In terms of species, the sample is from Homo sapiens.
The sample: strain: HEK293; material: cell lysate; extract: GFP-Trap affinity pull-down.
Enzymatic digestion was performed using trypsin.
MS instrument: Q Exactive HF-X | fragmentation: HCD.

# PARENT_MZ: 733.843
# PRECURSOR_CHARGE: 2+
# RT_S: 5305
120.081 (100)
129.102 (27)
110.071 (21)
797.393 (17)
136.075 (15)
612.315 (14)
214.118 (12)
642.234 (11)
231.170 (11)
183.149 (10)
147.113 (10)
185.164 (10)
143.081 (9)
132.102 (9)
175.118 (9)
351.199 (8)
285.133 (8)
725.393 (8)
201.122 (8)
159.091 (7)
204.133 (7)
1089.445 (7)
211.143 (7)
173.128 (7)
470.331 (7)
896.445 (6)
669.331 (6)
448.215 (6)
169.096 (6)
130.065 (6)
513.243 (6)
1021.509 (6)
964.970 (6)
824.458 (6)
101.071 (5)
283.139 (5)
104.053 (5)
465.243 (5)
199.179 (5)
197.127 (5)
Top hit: AAAFSPADQDDFVI
Probability correct: 90%
Mods: none | Molecular formula: C66H95N15O23 | Calculated mass: 1465.6725 Da | Intensity explained: 39% | Backbone bonds with an ion: 6 of 13 | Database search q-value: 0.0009 | Protein match: SH3 domain-binding protein 4 (SH3BP4, Q9P0V3)
Peak annotations:
  101.07 imm Q
  120.08 imm F
  132.10 y1
  143.08 b2
  214.12 b3
  231.17 y2
  448.22 b5
  642.23 internal PADQDD
  1089.45 b11